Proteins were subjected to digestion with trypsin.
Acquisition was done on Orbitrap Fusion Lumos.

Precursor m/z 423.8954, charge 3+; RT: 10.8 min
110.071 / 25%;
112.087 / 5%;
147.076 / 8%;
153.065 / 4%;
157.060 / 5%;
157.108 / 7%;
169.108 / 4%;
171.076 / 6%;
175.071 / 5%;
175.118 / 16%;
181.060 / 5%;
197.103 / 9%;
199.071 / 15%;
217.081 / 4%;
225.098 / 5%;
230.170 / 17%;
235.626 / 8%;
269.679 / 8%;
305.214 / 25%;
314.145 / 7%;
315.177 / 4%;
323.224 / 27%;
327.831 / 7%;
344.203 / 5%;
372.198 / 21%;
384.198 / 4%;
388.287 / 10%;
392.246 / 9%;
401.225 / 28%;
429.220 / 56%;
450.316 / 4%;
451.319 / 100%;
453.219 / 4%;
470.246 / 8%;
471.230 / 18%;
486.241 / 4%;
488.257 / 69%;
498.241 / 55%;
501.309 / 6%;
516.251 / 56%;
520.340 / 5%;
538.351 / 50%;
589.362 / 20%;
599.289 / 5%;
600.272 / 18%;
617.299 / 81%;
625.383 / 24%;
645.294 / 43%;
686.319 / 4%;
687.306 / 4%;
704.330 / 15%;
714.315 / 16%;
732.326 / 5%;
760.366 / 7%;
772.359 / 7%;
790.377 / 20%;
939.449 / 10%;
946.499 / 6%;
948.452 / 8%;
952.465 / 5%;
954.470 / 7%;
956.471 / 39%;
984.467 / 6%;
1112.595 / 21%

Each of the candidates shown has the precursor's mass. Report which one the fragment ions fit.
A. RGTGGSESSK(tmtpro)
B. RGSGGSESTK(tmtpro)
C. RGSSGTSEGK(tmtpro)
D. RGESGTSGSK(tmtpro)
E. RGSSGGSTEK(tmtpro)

Answer: A
Count of matched b and y ions: 10 for A, 1 for B, 1 for C, 4 for D and 1 for E.

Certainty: 99%
Fragment ions: 451.319 = y1; 617.299 = a7; 488.257 = a6; 516.251 = b6; 429.220 = b5; 498.241 = b6-H2O; 538.351 = y2; 645.294 = b7; 401.225 = a5; 305.214 = whole tag; 625.383 = y3; 372.198 = b4; 714.315 = b8-H2O; 199.071 = internal SE-H2O; 704.330 = a8; 197.103 = b2-NH3; 147.076 = internal SS-CO; 269.679 = y2++; 314.145 = b7-H2O++; 157.060 = internal SS-H2O; 112.087 = immonium R-NH3; 732.326 = b8; 520.340 = y2-H2O; 175.071 = internal SS; 344.203 = a4; 315.177 = b3; 217.081 = internal SE